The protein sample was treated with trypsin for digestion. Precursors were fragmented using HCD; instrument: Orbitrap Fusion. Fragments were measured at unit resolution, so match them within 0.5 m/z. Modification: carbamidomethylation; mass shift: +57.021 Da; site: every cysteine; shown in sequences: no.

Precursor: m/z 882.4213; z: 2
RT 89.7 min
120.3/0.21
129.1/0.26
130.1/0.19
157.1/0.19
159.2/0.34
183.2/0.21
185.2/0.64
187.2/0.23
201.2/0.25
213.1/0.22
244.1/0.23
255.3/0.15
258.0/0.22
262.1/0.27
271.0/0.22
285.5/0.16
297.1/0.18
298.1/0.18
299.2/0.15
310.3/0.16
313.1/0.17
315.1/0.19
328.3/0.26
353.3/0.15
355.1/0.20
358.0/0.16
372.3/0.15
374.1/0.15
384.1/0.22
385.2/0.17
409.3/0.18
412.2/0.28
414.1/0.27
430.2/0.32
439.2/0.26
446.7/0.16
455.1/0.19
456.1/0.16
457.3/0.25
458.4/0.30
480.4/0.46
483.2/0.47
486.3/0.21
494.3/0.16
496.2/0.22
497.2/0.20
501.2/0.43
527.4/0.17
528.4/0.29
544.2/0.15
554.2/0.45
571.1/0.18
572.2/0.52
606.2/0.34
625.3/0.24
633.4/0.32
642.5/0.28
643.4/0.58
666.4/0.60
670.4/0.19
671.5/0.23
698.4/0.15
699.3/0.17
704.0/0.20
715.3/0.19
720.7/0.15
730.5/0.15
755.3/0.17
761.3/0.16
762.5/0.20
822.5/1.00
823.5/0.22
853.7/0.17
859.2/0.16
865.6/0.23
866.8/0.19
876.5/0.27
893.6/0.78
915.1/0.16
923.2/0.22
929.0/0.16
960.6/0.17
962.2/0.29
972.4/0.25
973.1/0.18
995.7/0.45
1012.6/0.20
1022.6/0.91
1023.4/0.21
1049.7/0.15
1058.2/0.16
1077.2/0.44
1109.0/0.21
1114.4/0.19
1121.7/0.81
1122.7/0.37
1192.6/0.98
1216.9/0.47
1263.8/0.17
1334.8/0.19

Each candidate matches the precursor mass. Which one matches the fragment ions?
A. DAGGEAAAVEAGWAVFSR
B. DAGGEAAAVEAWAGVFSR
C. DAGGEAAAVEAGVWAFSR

It's C: DAGGEAAAVEAGVWAFSR.

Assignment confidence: 99%
Assignments: 120.3 is F immonium, 157.1 is y1-H2O, 159.2 is W immonium, 187.2 is b2, 244.1 is b3, 262.1 is y2, 409.3 is y3, 412.2 is b5-H2O, 430.2 is b5, 480.4 is y4, 483.2 is b6-H2O, 501.2 is b6, 554.2 is b7-H2O, 572.2 is b7, 625.3 is b8-H2O, 643.4 is b8, 666.4 is y5, 822.5 is y7, 823.5 is y7 iso1, 876.5 is y8-NH3, 893.6 is y8, 1022.6 is y9, 1023.4 is y9 iso1, 1121.7 is y10, 1122.7 is y10 iso1, 1192.6 is y11, 1263.8 is y12, 1334.8 is y13